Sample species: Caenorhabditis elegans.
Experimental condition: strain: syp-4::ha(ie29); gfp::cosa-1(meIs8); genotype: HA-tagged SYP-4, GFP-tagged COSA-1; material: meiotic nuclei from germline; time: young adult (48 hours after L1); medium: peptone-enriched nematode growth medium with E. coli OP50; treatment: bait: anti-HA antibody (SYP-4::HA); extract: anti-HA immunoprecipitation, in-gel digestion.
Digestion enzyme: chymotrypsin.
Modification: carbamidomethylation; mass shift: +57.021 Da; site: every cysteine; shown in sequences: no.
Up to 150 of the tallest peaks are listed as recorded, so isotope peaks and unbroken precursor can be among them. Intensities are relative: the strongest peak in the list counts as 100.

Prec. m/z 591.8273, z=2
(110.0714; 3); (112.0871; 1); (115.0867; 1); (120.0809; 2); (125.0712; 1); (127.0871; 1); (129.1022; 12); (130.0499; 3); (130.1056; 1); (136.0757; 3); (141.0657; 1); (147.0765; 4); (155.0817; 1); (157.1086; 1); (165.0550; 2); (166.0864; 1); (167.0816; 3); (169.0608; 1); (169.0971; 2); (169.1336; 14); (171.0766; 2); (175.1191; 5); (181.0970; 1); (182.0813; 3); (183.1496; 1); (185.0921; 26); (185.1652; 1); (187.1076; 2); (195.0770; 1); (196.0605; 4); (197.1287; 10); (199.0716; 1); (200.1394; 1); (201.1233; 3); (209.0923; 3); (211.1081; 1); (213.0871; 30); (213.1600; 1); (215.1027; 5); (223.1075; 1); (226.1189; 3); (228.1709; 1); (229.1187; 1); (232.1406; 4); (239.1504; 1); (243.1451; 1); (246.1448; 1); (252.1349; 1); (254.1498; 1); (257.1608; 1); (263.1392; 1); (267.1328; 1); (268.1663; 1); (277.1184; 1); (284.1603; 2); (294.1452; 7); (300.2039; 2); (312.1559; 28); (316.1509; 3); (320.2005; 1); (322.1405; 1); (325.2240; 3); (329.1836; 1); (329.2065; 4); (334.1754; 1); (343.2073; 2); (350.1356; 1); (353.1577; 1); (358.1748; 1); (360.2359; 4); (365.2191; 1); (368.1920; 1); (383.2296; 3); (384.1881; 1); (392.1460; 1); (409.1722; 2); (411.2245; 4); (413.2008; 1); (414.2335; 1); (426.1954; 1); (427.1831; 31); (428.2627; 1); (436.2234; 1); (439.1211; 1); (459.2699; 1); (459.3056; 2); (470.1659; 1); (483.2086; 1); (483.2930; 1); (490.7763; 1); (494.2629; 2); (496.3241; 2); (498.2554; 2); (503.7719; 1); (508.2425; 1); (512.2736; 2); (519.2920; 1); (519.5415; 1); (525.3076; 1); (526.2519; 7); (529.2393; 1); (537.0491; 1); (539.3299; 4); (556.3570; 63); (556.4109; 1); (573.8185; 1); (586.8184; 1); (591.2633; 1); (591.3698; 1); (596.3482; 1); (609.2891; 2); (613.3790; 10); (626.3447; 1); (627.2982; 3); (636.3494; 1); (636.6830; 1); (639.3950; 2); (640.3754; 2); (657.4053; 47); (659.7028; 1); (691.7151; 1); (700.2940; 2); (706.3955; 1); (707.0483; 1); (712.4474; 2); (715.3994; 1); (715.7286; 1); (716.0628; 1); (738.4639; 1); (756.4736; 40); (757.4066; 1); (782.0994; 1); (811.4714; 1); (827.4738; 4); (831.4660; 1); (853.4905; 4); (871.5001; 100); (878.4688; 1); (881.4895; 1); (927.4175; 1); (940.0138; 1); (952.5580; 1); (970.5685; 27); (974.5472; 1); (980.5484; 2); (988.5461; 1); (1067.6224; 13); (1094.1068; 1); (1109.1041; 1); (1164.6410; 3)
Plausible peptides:
#1 DPVDVTPVKGR (near certain)
Mass error: -0.3 ppm; Share of listed intensity explained: 78%; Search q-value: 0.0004; Species: Caenorhabditis elegans; Neutral mass: 1181.640 Da
Fragment annotation: 175.12 y(1) +R, 232.14 y(2) +G, 360.24 y(3) +K, 459.31 y(4) +V, 556.36 y(5) +P, 657.41 y(6) +T, 329.21 y(6)²⁺, 756.47 y(7) +V, 871.50 y(8) +D, 970.57 y(9) +V, 1067.62 y(10) +P, 213.09 b(2) +DP, 312.16 b(3) +V, 427.18 b(4) +D, 526.25 b(5) +V, 627.30 b(6) +T, 157.11 y(1)-H2O, 343.21 y(3)-NH3, 539.33 y(5)-NH3, 639.40 y(6)-H2O, 640.38 y(6)-NH3, 320.20 y(6)-H2O²⁺, 738.46 y(7)-H2O, 853.49 y(8)-H2O, 952.56 y(9)-H2O, 525.31 y(10)-H2O²⁺, 195.08 b(2)-H2O, 294.15 b(3)-H2O, 409.17 b(4)-H2O, 508.24 b(5)-H2O, 609.29 b(6)-H2O, 185.09 a(2), 284.16 a(3), 498.26 a(5), 169.13 internal PV-CO, 187.11 internal VD-CO, 197.13 internal PV, 201.12 internal VT, 215.10 internal VD, 228.17 internal VK, 316.15 internal DVT, 325.22 internal PVK, 411.22 internal PVDV, 413.20 internal DVTP, 512.27 internal PVDVT, 112.09 Imm-R-NH3